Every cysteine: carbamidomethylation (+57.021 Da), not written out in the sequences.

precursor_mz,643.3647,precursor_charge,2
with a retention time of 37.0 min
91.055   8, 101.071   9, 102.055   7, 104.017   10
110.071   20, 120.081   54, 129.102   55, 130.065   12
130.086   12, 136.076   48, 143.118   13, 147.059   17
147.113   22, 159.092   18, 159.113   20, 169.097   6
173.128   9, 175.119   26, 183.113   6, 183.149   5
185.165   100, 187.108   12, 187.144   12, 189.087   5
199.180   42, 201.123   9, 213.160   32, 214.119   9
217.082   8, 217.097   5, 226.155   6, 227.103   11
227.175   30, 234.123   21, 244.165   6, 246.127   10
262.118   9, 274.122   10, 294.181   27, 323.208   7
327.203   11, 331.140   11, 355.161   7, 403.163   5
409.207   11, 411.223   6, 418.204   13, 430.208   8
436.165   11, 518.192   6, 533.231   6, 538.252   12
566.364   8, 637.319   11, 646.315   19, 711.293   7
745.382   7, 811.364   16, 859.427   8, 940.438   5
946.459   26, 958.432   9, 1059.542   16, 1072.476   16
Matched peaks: 175.12 y1 | 418.20 y3 | 533.23 y4 | 646.32 y5 | 745.38 y6 | 859.43 y7 | 946.46 y8 | 1059.54 y9 | 227.18 b2 | 199.18 a2 | 102.06 imm E
Best candidate: LLLSNVLDNER, probable, 90%
Modified residues: none | Chemical formula: C55H96N16O19 | Calculated monoisotopic mass: 1284.7038 Da | Mass error: +8.6 ppm | Matched intensity: 20% | Backbone bonds with an ion: 8 of 10 | Precursor neutral mass: 1284.715 Da | Residues the ladder does not order: N9-E10

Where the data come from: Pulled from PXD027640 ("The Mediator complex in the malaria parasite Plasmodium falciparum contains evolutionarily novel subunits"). The sample derives from Plasmodium falciparum 3D7. Recorded for this sample: strain: 3D7; genotype: PfMed31 HA-tagged; treatment: bait: PfMed31-HA. Proteolytic enzyme: trypsin. The spectra were recorded on Q Exactive.